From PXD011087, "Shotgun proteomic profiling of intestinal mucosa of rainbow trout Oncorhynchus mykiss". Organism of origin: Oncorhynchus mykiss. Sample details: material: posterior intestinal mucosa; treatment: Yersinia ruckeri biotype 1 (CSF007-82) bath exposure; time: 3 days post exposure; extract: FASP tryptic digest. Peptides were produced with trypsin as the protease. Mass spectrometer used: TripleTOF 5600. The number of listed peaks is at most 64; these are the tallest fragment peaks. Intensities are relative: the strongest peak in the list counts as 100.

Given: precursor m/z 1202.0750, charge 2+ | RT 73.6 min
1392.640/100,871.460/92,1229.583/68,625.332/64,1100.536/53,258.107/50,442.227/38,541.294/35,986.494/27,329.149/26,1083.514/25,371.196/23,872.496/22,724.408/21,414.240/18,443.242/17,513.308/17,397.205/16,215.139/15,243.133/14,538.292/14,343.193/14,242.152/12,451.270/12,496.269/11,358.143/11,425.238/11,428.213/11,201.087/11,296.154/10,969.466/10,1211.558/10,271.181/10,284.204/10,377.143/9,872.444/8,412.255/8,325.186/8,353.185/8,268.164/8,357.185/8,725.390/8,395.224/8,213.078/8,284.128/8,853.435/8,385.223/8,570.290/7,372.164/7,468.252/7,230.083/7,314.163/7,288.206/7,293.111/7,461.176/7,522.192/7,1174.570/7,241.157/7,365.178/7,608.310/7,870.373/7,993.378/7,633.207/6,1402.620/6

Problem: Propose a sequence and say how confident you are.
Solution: {"GAELAVIDNQYENDFVSSYLR": "99%"}

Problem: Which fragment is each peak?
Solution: internal AE 201.087; internal EL-CO 215.139; internal EL 243.133; b3 258.107; y2-NH3 271.181; y2 288.206; internal YE 293.111; b4-H2O 353.185; b4 371.196; internal NDF 377.143; b5 442.227; y3 451.270; y4 538.292; b6 541.294; y5-NH3 608.310; y5 625.332; y6 724.408; y7 871.460; y8-NH3 969.466; y8 986.494; y9-NH3 1083.514; y9 1100.536; b11 1174.570; y10-H2O 1211.558; y10 1229.583; y11 1392.640

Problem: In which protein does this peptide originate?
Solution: C-type lectin domain-containing protein (GSONMT00026718001, A0A060YM22), residues 468 to 488.

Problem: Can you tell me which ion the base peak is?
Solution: m/z 1392.640 is assigned as y11, that is, the last 11 residues (YENDFVSSYLR), charge 1+.

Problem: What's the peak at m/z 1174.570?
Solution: m/z 1174.570 is identified as b11, representing the first 11 residues (GAELAVIDNQY), charge 1+.